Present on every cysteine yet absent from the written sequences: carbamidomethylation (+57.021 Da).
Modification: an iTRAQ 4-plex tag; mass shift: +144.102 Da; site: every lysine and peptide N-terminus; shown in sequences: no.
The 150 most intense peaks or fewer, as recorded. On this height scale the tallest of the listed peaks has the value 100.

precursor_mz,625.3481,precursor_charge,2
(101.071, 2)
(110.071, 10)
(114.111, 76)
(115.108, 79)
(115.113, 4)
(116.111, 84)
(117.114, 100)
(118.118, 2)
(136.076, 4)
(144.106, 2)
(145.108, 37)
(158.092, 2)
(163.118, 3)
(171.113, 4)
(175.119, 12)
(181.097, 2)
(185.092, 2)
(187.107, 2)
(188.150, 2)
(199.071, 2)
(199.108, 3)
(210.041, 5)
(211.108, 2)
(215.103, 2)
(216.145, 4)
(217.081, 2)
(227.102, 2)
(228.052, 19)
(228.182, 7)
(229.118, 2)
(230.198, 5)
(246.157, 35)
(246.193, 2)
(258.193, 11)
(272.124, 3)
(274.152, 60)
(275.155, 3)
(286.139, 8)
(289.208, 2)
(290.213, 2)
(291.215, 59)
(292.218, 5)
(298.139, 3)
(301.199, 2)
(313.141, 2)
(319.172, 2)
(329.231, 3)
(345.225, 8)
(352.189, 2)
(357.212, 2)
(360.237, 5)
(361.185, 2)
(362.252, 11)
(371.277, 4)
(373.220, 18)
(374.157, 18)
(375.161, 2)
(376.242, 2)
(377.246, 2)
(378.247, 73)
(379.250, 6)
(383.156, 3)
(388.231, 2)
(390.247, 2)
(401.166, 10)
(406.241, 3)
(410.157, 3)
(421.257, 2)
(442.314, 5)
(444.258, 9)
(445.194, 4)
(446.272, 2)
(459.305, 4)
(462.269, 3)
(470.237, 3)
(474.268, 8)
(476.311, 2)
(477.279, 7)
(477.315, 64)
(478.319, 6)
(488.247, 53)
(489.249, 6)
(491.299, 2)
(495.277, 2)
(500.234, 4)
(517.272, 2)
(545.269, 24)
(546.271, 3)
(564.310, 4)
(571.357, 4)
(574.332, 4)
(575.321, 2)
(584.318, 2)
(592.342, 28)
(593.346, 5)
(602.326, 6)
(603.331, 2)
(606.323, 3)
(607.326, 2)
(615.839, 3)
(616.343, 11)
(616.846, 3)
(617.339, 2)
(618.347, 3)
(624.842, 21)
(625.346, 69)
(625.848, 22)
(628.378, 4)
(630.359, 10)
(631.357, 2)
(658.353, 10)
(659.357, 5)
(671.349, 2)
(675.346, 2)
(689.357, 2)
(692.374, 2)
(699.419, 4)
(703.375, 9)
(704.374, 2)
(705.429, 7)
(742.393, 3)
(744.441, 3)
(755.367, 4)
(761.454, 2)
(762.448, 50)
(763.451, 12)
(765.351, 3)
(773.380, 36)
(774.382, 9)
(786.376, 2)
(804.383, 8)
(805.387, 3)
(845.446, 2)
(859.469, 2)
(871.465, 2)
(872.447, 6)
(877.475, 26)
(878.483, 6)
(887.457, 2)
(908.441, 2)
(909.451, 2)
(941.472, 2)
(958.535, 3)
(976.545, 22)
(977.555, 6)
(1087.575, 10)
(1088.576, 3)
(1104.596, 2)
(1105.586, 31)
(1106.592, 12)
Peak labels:
117.114: tag reporter
116.111: tag reporter
115.108: tag reporter
114.111: tag reporter
378.247: y2+
625.346: prec++
477.315: y3+
274.152: b1+
291.215: y1+
488.247: b3+
762.448: y6+
145.108: whole tag
773.380: b6+
246.157: a1+
592.342: y4+
877.475: y7+
545.269: b4+
625.848: prec++ isotope
976.545: y8+
373.220: b2+
763.451: y6+ isotope
616.343: prec-H2O++
401.166: int. DGLD
658.353: b5+
630.359: a5+
774.382: b6+ isotope
345.225: a2+
286.139: int. DGL
705.429: y5+
379.250: y2+ isotope
489.249: b3+ isotope
878.483: y7+ isotope
977.555: y8+ isotope
872.447: b7+
478.319: y3+ isotope
292.218: y1+ isotope
360.237: y2-H2O+
659.357: b5+ isotope
593.346: y4+ isotope
574.332: y4-H2O+
755.367: b6-H2O+
459.305: y3-H2O+
171.113: int. GL
115.113: tag reporter
275.155: b1+ isotope
546.271: b4+ isotope
470.237: b3-H2O+
744.441: y6-H2O+
958.535: y8-H2O+
272.124: int. VDG
616.846: prec-H2O++ isotope
859.469: y7-H2O+
631.357: a5+ isotope
575.321: y4-NH3+
118.118: tag reporter isotope
215.103: int. VD
187.107: int. VS
229.118: int. LD
941.472: b8-H2O+
517.272: a4+
Rank 1: EVDGLDVSK
Confidence in the match: very high
Other contenders: none found
PTMs: only the fixed ones | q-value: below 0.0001 | Protein: Cytoplasmic dynein 1 heavy chain 1 (Dync1h1, Q9JHU4) | Position in protein: 530-538 | Taxon: Mus musculus

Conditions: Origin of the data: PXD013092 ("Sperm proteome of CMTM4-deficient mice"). Sampled organism(s): Mus musculus. Recorded for this sample: material: sperm; itraq mix: Cmtm4 knockout and wild type. Peptides were produced with trypsin as the protease. Recorded on Q Exactive.